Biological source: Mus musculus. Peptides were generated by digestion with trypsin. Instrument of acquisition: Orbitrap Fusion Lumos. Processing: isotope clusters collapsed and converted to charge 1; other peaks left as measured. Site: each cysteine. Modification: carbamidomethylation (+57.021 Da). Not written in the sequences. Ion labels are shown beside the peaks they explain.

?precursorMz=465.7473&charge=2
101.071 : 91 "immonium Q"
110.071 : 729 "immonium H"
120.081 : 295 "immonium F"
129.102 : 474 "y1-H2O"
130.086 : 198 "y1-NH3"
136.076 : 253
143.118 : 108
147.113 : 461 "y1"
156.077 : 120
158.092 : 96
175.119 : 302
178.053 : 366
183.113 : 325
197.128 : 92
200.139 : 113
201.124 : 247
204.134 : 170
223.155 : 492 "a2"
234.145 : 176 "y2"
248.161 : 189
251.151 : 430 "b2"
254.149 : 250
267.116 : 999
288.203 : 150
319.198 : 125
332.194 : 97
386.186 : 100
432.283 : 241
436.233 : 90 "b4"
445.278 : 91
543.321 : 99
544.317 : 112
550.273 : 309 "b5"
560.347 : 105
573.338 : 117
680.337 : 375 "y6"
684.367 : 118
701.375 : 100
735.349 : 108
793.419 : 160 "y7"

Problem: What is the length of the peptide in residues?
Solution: A total of 8 residues.

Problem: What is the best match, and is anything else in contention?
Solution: HLGQNFSK [highly likely, 90%]